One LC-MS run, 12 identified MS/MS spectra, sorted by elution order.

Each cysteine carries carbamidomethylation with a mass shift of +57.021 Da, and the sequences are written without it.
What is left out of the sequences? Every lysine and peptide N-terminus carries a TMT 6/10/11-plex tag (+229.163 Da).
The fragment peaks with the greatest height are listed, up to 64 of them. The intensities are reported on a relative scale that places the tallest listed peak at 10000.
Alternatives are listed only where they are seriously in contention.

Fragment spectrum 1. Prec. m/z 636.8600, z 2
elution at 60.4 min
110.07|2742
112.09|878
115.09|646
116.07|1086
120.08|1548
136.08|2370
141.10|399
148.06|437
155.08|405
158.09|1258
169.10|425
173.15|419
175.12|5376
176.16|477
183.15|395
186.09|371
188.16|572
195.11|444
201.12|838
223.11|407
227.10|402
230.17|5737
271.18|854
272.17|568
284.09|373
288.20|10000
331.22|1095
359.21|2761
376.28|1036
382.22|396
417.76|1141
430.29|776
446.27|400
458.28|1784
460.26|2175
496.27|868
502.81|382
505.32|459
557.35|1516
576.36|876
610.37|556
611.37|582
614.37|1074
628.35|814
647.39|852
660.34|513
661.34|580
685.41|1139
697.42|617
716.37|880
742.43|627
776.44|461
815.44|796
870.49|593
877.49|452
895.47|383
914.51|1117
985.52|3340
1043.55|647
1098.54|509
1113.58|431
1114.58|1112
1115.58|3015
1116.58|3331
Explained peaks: 175.12 -> y1 +R, 288.20 -> y2 +I, 716.37 -> y7, 815.44 -> y8 +V, 914.51 -> y9 +V, 359.21 -> b1 +E, 458.28 -> b2 +V, 557.35 -> b3 +V, 614.37 -> b4 +G, 685.41 -> b5 +A, 742.43 -> b6 +G, 870.49 -> b7 +Q, 985.52 -> b8 +D, 158.09 -> y1-17, 271.18 -> y2-17, 331.22 -> a1, 430.29 -> a2, 628.35 -> parent-17^2, 186.09 -> internal GQ, 112.09 -> R-17 immonium, 230.17 -> cleaved tag
Leading candidate: EVVGAGQDIR
How sure: 99%
Modified residues: only the fixed ones
Explained intensity: 54%

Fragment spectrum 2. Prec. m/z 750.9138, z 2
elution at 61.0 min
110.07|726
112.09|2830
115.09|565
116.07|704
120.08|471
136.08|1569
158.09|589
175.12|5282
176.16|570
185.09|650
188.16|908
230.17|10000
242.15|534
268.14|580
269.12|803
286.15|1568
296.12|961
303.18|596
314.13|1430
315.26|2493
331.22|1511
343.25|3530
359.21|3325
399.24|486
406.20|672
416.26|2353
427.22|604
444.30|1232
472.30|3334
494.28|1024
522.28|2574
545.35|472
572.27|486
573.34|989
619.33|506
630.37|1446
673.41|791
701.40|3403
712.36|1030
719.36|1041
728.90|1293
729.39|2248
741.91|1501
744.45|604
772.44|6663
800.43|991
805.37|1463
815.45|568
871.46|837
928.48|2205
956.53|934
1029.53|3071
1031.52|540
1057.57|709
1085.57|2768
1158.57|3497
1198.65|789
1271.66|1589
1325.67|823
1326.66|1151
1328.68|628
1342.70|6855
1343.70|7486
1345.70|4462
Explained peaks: 175.12 -> y1 +R, 303.18 -> y2 +Q, 416.26 -> y3 +I, 729.39 -> y6 +PSE, 800.43 -> y7 +A, 871.46 -> y8 +A, 928.48 -> y9 +G, 1029.53 -> y10 +T, 1158.57 -> y11 +E, 343.25 -> b1 +L, 472.30 -> b2 +E, 573.34 -> b3 +T, 630.37 -> b4 +G, 701.40 -> b5 +A, 772.44 -> b6 +A, 956.53 -> b8 +PS, 1085.57 -> b9 +E, 1198.65 -> b10 +I, 158.09 -> y1-17, 286.15 -> y2-17, 399.24 -> y3-17, 712.36 -> y6-17, 315.26 -> a1, 444.30 -> a2, 545.35 -> a3, 673.41 -> a5, 744.45 -> a6, 1057.57 -> a9, 741.91 -> parent-18^2, 185.09 -> internal PS, 242.15 -> internal IQ, 296.12 -> internal PSE-18, 314.13 -> internal PSE, 427.22 -> internal PSEI, 112.09 -> R-17 immonium, 230.17 -> cleaved tag
Leading candidate: LETGAAPSEIQR
How sure: 99%
Modified residues: only the fixed ones
Explained intensity: 62%

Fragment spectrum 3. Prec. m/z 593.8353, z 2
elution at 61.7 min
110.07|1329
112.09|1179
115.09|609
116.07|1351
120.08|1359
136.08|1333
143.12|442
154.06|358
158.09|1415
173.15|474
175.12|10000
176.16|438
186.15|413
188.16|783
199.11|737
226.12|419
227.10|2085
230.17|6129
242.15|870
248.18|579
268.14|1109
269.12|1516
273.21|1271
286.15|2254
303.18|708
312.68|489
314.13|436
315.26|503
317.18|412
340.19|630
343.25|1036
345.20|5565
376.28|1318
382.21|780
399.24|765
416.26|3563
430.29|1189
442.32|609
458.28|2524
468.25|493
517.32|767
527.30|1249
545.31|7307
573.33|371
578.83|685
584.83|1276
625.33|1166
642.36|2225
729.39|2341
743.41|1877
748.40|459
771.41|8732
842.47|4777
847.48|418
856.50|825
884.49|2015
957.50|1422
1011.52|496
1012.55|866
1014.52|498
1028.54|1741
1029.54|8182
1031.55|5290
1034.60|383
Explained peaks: 175.12 -> y1 +R, 303.18 -> y2 +Q, 416.26 -> y3 +L, 729.39 -> y6 +SPE, 842.47 -> y7 +L, 345.20 -> b1 +D, 458.28 -> b2 +L, 545.31 -> b3 +S, 771.41 -> b5 +PE, 884.49 -> b6 +L, 1012.55 -> b7 +Q, 158.09 -> y1-17, 286.15 -> y2-17, 399.24 -> y3-17, 625.33 -> y5-17, 527.30 -> b3-18, 430.29 -> a2, 517.32 -> a3, 743.41 -> a5, 856.50 -> a6, 584.83 -> parent-18^2, 199.11 -> internal PE-28, 227.10 -> internal PE, 242.15 -> internal LQ, 314.13 -> internal SPE, 340.19 -> internal PEL, 468.25 -> internal PELQ, 112.09 -> R-17 immonium, 230.17 -> cleaved tag
Leading candidate: DLSPELQR
How sure: 99%
Modified residues: only the fixed ones
Explained intensity: 64%

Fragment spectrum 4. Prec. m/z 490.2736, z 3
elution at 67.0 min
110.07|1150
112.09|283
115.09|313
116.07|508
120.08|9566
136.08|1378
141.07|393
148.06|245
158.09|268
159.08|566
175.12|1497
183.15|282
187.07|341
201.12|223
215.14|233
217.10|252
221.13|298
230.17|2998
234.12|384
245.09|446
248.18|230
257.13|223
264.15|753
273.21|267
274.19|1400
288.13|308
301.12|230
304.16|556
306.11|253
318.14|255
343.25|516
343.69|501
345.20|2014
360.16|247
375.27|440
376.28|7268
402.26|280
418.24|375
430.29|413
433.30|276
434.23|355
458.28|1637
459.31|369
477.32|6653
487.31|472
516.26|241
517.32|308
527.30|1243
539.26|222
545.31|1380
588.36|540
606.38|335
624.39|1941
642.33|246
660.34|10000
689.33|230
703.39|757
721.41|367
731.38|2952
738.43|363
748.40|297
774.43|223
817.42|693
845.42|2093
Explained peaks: 376.28 -> y1 +K, 477.32 -> y2 +T, 624.39 -> y3 +F, 738.43 -> y4 +N, 345.20 -> b1 +D, 458.28 -> b2 +L, 545.31 -> b3 +S, 660.34 -> b4 +D, 731.38 -> b5 +A, 845.42 -> b6 +N, 459.31 -> y2-18, 606.38 -> y3-18, 721.41 -> y4-17, 527.30 -> b3-18, 642.33 -> b4-18, 430.29 -> a2, 517.32 -> a3, 703.39 -> a5, 817.42 -> a6, 159.08 -> internal DA-28, 187.07 -> internal DA, 201.12 -> internal LS, 301.12 -> internal DAN, 120.08 -> F immonium, 230.17 -> cleaved tag
Leading candidate: DLSDANFTK
How sure: 99%
Modified residues: only the fixed ones
Explained intensity: 76%

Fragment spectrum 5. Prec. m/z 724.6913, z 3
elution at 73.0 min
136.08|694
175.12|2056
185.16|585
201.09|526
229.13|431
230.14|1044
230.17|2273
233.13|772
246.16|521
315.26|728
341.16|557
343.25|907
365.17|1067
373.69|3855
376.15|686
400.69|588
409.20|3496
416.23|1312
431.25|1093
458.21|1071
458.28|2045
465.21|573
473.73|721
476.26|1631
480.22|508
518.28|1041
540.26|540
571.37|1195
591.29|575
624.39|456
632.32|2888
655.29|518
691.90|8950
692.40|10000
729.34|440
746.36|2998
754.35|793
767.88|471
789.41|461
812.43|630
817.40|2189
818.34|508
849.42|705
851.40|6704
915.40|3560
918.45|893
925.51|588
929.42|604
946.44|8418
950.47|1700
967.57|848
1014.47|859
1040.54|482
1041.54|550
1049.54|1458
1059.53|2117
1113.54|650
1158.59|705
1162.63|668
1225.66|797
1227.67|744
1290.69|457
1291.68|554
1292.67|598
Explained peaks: 175.12 -> y1 +R, 246.16 -> y2 +A, 540.26 -> y4 +M(+15.99)F, 655.29 -> y5 +D, 915.40 -> y7 +PY, 458.21 -> y7^2, 1014.47 -> y8 +V, 1113.54 -> y9 +V, 431.25 -> b2 +SN, 518.28 -> b3 +S, 632.32 -> b4 +N, 746.36 -> b5 +N, 817.40 -> b6 +A, 946.44 -> b7 +E, 1059.53 -> b8 +I, 1158.59 -> b9 +V, 229.13 -> y2-17, 476.26 -> y4-64, 591.29 -> y5-64, 754.35 -> y6-64, 851.40 -> y7-64, 950.47 -> y8-64, 1049.54 -> y9-64, 1162.63 -> y10-64, 1291.68 -> y11-64, 729.34 -> b5-17, 929.42 -> b7-17, 789.41 -> a6, 918.45 -> a7, 376.15 -> internal PYD, 136.08 -> Y immonium, 230.17 -> cleaved tag, 1292.67 -> y11-64 13C
Leading candidate: SNSNNAEIVVPYDM(+15.99)FAR
How sure: 99%
Modified residues: oxidation on M14
Explained intensity: 53%

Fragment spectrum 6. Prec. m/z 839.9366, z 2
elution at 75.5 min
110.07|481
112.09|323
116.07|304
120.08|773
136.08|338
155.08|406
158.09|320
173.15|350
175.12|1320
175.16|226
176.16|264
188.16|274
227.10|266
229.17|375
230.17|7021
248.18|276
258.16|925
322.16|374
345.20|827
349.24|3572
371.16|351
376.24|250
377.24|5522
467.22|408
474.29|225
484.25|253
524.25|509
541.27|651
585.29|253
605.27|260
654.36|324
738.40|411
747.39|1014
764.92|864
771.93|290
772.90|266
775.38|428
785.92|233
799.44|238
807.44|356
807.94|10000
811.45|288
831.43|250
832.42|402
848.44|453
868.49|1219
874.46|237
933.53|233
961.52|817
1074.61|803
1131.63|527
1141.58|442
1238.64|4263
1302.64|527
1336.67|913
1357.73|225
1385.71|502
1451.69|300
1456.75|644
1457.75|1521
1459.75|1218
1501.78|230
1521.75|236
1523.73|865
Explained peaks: 175.12 -> y1 +R, 322.16 -> y2 +M(+15.99), 605.27 -> y5 +GPE, 1302.64 -> y12, 377.24 -> b1 +F, 474.29 -> b2 +P, 747.39 -> b5 +GTD, 848.44 -> b6 +T, 961.52 -> b7 +L, 1074.61 -> b8 +L, 1131.63 -> b9 +G, 1357.73 -> b11 +PE, 158.09 -> y1-17, 258.16 -> y2-64, 484.25 -> y4-64, 541.27 -> y5-64, 654.36 -> y6-64, 868.49 -> y8-64, 1141.58 -> y11-64, 1238.64 -> y12-64, 349.24 -> a1, 933.53 -> a7, 807.94 -> parent-64^2, 371.16 -> internal PGTD, 585.29 -> internal PGTDTL, 112.09 -> R-17 immonium, 120.08 -> F immonium, 230.17 -> cleaved tag
Leading candidate: FPGTDTLLGPEM(+15.99)R
How sure: 99%
Modified residues: oxidation on M12
Explained intensity: 73%

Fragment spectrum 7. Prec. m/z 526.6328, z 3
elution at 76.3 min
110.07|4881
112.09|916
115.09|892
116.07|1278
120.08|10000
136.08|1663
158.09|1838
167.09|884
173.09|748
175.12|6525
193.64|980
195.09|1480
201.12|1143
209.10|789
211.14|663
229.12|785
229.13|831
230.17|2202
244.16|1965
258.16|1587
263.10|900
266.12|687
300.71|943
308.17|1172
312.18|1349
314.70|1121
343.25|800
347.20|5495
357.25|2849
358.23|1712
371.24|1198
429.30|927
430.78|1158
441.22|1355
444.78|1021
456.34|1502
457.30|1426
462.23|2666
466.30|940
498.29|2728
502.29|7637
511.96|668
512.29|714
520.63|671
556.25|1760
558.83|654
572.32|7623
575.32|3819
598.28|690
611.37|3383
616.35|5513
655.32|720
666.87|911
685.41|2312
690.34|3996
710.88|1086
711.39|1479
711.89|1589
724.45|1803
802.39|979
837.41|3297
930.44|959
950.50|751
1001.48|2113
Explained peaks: 175.12 -> y1 +R, 347.20 -> y3 +TA, 462.23 -> y4 +D, 575.32 -> y5 +L, 690.34 -> y6 +D, 837.41 -> y7 +F, 950.50 -> y8 +L, 193.64 -> b1^2 +R, 258.16 -> b2^2 +E, 314.70 -> b3^2 +L, 371.24 -> b4^2 +L, 444.78 -> b5^2 +F, 502.29 -> b6^2 +D, 558.83 -> b7^2 +L, 616.35 -> b8^2 +D, 666.87 -> b9^2 +T, 158.09 -> y1-17, 229.13 -> y2-17, 498.29 -> b2-17, 611.37 -> b3-17, 724.45 -> b4-17, 520.63 -> parent-18^3, 173.09 -> internal TA, 201.12 -> internal DL-28, 229.12 -> internal DL, 263.10 -> internal FD, 112.09 -> R-17 immonium, 120.08 -> F immonium, 230.17 -> cleaved tag
Leading candidate: RELLFDLDTAR
How sure: 99%
Modified residues: only the fixed ones
Explained intensity: 58%

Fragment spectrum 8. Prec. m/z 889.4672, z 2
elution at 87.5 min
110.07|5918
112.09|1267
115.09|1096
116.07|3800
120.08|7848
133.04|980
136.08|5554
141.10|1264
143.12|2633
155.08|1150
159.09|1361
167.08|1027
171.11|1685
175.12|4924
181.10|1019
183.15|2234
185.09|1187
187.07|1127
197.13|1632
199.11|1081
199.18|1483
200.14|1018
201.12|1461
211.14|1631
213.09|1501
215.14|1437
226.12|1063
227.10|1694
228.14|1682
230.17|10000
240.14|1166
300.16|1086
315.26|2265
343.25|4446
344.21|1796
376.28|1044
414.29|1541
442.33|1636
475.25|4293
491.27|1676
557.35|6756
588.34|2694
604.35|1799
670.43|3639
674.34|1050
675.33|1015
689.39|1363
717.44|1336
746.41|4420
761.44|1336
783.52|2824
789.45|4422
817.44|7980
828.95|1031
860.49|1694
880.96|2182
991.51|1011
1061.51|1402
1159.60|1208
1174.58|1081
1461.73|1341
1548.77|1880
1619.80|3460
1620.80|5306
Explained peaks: 175.12 -> y1 +R, 674.34 -> y6, 1061.51 -> y9 +NCL, 1174.58 -> y10 +I, 1461.73 -> y13 +SSI, 491.27 -> b3 +SSS, 604.35 -> b4 +I, 717.44 -> b5 +I, 991.51 -> b7 +NC, 880.96 -> parent-17^2, 112.09 -> R-17 immonium, 133.04 -> C(cam) immonium, 230.17 -> cleaved tag
Leading candidate: SSSIINCLLGEAER
How sure: 90%
Modified residues: only the fixed ones
Explained intensity: 19%

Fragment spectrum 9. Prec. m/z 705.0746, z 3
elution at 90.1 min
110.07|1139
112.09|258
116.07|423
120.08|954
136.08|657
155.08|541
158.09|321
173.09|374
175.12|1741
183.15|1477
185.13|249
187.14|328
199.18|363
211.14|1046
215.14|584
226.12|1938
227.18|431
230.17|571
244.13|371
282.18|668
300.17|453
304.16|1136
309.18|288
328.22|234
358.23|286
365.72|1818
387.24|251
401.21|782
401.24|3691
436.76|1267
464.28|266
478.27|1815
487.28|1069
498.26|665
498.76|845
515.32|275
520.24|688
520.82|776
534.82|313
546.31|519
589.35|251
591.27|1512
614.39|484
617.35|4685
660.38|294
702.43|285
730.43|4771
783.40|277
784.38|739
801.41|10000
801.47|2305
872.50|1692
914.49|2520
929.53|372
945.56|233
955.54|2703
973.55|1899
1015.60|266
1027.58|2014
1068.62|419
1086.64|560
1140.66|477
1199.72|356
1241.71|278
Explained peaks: 175.12 -> y1 +R, 304.16 -> y2 +E, 520.24 -> y4 +SE, 591.27 -> y5 +A, 801.41 -> y7 +PL, 401.21 -> y7^2, 914.49 -> y8 +L, 1027.58 -> y9 +L, 1140.66 -> y10 +L, 1241.71 -> y11 +T, 358.23 -> b1 +Q, 546.31 -> b3 +ST, 617.35 -> b4 +A, 730.43 -> b5 +I, 801.47 -> b6 +A, 872.50 -> b7 +A, 973.55 -> b8 +T, 1086.64 -> b9 +L, 1199.72 -> b10 +L, 158.09 -> y1-17, 783.40 -> y7-18, 784.38 -> y7-17, 955.54 -> b8-18, 1068.62 -> b9-18, 589.35 -> a4, 702.43 -> a5, 945.56 -> a8, 155.08 -> internal TA-18, 173.09 -> internal TA, 183.15 -> internal LP-28, 185.13 -> internal AI, 187.14 -> internal TL-28, 199.18 -> internal LL-28, 211.14 -> internal LP, 215.14 -> internal TL, 226.12 -> internal AAT-18, 227.18 -> internal LL, 244.13 -> internal AAT, 282.18 -> internal PLA, 328.22 -> internal TLL, 498.26 -> internal PLASE, 112.09 -> R-17 immonium, 230.17 -> cleaved tag
Leading candidate: QSTAIAATLLLPLASEER
How sure: 99%
Modified residues: only the fixed ones
Explained intensity: 75%

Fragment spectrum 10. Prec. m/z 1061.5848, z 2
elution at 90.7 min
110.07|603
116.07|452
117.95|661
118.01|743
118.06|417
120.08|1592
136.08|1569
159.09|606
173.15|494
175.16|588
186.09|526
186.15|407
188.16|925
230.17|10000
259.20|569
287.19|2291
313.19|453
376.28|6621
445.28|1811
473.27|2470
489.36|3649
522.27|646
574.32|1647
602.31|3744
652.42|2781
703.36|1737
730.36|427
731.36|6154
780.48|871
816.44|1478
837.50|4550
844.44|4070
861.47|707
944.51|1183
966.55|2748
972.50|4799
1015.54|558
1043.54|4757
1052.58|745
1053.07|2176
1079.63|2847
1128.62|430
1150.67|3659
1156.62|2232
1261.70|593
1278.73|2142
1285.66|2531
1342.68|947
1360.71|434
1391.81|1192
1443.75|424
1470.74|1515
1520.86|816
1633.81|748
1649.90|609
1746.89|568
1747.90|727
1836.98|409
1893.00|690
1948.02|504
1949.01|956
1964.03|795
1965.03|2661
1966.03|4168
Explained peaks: 376.28 -> y1 +K, 489.36 -> y2 +L, 652.42 -> y3 +Y, 780.48 -> y4 +Q, 837.50 -> y5 +G, 966.55 -> y6 +E, 1079.63 -> y7 +L, 1150.67 -> y8 +A, 1278.73 -> y9 +Q, 1391.81 -> y10 +L, 1520.86 -> y11 +E, 1649.90 -> y12 +E, 287.19 -> b1 +G, 473.27 -> b2 +W, 602.31 -> b3 +E, 731.36 -> b4 +E, 844.44 -> b5 +L, 972.50 -> b6 +Q, 1043.54 -> b7 +A, 1156.62 -> b8 +L, 1285.66 -> b9 +E, 1342.68 -> b10 +G, 1470.74 -> b11 +Q, 1633.81 -> b12 +Y, 1746.89 -> b13 +L, 1261.70 -> y9-17, 816.44 -> y12-18^2, 259.20 -> a1, 445.28 -> a2, 574.32 -> a3, 703.36 -> a4, 944.51 -> a6, 1015.54 -> a7, 1128.62 -> a8, 1052.58 -> parent-18^2, 1053.07 -> parent-17^2, 186.09 -> internal GQ, 313.19 -> internal LQA, 136.08 -> Y immonium, 159.09 -> W immonium, 230.17 -> cleaved tag, 1747.90 -> b13 13C
Leading candidate: GWEELQALEGQYLK
How sure: 99%
Modified residues: only the fixed ones
Explained intensity: 83%

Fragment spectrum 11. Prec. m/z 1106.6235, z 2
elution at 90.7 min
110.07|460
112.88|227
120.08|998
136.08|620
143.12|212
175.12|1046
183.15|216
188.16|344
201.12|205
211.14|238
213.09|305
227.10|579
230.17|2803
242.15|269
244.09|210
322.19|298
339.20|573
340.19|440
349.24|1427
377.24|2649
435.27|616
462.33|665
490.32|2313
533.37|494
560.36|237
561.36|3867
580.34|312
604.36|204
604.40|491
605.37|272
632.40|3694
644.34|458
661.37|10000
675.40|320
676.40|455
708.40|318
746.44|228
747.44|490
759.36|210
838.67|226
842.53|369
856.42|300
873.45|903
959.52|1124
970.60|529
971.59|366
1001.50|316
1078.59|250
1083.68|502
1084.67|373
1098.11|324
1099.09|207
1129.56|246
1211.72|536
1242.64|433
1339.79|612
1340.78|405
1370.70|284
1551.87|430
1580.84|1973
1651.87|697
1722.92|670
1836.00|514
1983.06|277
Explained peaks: 175.12 -> y1 +R, 322.19 -> y2 +F, 435.27 -> y3 +L, 661.37 -> y5 +PE, 873.45 -> y7 +PD, 1001.50 -> y8 +Q, 1129.56 -> y9 +Q, 1242.64 -> y10 +L, 1370.70 -> y11 +Q, 1580.84 -> y13 +PL, 1651.87 -> y14 +A, 1722.92 -> y15 +A, 1836.00 -> y16 +L, 377.24 -> b1 +F, 490.32 -> b2 +L, 561.36 -> b3 +A, 632.40 -> b4 +A, 842.53 -> b6 +PL, 970.60 -> b7 +Q, 1083.68 -> b8 +L, 1211.72 -> b9 +Q, 1339.79 -> b10 +Q, 1551.87 -> b12 +PD, 644.34 -> y5-17, 759.36 -> y6-17, 856.42 -> y7-17, 349.24 -> a1, 462.33 -> a2, 533.37 -> a3, 604.40 -> a4, 1098.11 -> parent-17^2, 183.15 -> internal PL-28, 211.14 -> internal PL, 213.09 -> internal PD, 227.10 -> internal PE, 242.15 -> internal LQ, 339.20 -> internal PLQ, 340.19 -> internal PEL, 580.34 -> internal PLQLQ, 708.40 -> internal PLQLQQ, 120.08 -> F immonium, 230.17 -> cleaved tag, 971.59 -> b7 13C, 1084.67 -> b8 13C, 1340.78 -> b10 13C
Leading candidate: FLAAPLQLQQPDPELFR
How sure: 99%
Modified residues: only the fixed ones
Explained intensity: 88%

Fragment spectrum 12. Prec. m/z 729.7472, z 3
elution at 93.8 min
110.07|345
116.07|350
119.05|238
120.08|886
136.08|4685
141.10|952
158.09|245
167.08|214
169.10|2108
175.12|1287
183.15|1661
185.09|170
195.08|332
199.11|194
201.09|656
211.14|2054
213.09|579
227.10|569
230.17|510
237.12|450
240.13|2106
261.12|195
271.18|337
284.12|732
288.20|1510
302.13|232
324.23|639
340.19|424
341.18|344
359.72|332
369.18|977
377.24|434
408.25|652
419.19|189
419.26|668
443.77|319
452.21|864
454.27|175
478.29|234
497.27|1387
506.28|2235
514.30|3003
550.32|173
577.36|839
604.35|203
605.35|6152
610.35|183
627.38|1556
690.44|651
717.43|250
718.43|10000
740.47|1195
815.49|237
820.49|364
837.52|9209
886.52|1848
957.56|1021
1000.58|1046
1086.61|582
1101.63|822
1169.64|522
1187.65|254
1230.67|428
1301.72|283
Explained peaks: 175.12 -> y1 +R, 288.20 -> y2 +L, 514.30 -> y4 +PE, 627.38 -> y5 +L, 740.47 -> y6 +L, 837.52 -> y7 +P, 419.26 -> y7^2, 1000.58 -> y8 +Y, 1101.63 -> y9 +T, 1230.67 -> y10 +E, 1301.72 -> y11 +A, 377.24 -> b1 +F, 506.28 -> b2 +E, 605.35 -> b3 +V, 718.43 -> b4 +I, 815.49 -> b5 +P, 886.52 -> b6 +A, 957.56 -> b7 +A, 1086.61 -> b8 +E, 1187.65 -> b9 +T, 158.09 -> y1-17, 271.18 -> y2-17, 497.27 -> y4-17, 610.35 -> y5-17, 820.49 -> y7-17, 1169.64 -> b9-18, 478.29 -> a2, 577.36 -> a3, 690.44 -> a4, 141.10 -> internal PA-28, 169.10 -> internal PA, 183.15 -> internal IP-28, 199.11 -> internal PE-28, 201.09 -> internal AE, 211.14 -> internal IP, 227.10 -> internal PE, 240.13 -> internal PAA, 261.12 -> internal YP, 284.12 -> internal AET-18, 302.13 -> internal AET, 324.23 -> internal PLL, 340.19 -> internal LPE, 369.18 -> internal PAAE, 550.32 -> internal PLLPE, 120.08 -> F immonium, 136.08 -> Y immonium, 230.17 -> cleaved tag
Leading candidate: FEVIPAAETYPLLPELR
How sure: 99%
Modified residues: only the fixed ones
Explained intensity: 92%

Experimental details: Derived from Synechococcus elongatus PCC 7942 = FACHB-805. Pellet and supernatant proteins chloroform-methanol extracted, trypsin digested, TMT labelled and fractionated; nano C18 Reprosil column, 180 min ACN gradient, Orbitrap Fusion Lumos DDA top20 HCD. Recorded for this sample: strain: PCC 7942; time: dawn; extract: insoluble pellet fraction. enzyme=trypsin. Mass spectrometer Orbitrap Fusion Lumos, fragmentation HCD.